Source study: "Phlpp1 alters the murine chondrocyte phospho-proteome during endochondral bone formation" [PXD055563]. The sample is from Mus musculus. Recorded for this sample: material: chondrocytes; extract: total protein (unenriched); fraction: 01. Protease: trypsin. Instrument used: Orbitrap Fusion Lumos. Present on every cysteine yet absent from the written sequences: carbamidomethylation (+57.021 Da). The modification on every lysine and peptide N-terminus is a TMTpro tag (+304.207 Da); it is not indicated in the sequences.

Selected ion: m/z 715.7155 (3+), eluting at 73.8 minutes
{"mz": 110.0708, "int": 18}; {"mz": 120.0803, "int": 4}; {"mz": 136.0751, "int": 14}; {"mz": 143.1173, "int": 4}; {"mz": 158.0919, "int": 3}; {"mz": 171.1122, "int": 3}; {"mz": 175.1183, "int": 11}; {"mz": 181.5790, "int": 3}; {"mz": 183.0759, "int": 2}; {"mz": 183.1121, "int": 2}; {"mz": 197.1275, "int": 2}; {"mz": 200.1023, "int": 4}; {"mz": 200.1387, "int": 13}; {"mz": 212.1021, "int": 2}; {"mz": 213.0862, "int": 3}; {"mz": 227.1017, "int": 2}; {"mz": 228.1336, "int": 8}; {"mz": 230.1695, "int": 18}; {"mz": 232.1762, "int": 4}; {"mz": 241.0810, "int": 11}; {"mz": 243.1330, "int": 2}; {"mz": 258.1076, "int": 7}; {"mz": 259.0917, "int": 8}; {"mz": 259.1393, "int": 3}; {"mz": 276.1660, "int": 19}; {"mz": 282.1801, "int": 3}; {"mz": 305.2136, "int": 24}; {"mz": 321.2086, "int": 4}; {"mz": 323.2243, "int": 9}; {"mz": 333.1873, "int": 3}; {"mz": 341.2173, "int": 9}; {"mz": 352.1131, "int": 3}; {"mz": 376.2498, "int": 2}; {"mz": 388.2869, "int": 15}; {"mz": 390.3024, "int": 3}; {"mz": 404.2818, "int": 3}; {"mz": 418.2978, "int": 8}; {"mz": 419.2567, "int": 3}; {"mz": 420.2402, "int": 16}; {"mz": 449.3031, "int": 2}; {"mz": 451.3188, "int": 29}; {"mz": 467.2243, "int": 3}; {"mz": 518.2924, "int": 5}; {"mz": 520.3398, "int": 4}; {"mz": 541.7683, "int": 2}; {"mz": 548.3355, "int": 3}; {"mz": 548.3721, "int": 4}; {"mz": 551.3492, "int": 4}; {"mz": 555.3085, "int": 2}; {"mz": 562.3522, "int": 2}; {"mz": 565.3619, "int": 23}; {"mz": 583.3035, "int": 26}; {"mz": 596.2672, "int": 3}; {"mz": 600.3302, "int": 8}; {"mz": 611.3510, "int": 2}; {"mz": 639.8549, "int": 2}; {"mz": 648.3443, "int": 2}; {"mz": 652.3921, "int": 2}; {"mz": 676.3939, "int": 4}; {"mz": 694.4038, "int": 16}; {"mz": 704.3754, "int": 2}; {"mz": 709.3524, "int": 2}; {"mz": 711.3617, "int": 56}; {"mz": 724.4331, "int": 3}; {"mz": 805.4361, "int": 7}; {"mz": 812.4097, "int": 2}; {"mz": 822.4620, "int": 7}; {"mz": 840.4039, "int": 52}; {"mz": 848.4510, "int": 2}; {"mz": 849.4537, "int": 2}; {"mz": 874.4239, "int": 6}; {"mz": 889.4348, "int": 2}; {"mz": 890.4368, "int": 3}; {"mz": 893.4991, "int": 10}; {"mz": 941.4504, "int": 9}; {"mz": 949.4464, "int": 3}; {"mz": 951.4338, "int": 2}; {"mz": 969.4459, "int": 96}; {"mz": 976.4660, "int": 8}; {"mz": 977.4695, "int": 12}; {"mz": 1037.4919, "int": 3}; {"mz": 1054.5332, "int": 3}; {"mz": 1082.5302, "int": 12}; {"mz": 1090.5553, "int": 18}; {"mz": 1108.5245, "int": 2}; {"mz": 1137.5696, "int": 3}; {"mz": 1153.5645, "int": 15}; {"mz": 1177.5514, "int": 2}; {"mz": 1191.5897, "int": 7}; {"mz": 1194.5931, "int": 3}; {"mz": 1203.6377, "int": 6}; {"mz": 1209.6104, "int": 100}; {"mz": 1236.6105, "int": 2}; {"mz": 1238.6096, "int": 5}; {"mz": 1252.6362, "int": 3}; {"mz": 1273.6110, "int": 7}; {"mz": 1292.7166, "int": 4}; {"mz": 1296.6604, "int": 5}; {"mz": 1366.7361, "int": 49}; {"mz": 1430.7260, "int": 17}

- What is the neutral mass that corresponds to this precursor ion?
  It is 2144.125 Da, since (m/z − 1.00728) × 3 gives that value.

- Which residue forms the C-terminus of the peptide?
  Lysine (K).

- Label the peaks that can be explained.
  451.3188 → y1 +K
565.3619 → y2 +N
694.4038 → y3 +E
822.4620 → y4 +Q
893.4991 → y5 +A
420.2402 → b1 +D
583.3035 → b2 +Y
711.3617 → b3 +Q
840.4039 → b4 +E
969.4459 → b5 +E
1082.5302 → b6 +I
1153.5645 → b7 +A
1252.6362 → b8 +V
548.3355 → y2-NH3
676.3939 → y3-H2O
805.4361 → y4-NH3
951.4338 → b5-H2O
555.3085 → a2
812.4097 → a4
941.4504 → a5
1054.5332 → a6
143.1173 → internal-AV-CO
171.1122 → internal-AV
200.1023 → internal-AQ
241.0810 → internal-EE-H2O
243.1330 → internal-EI
258.1076 → internal-QE
259.0917 → internal-EE
136.0751 → immonium Y
305.2136 → cleaved tag

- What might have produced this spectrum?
  DYQEEIAVAQENK
Estimated probability: 0.99
Close rivals: nothing close

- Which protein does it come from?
  Nesprin-1 (Syne1, Q6ZWR6), residues 7824 to 7836.

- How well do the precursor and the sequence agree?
  The deviation from the calculated m/z of 715.7155 is 0.0 ppm.

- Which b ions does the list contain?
  b1, b2, b3, b4, b5, b6, b7 and b8.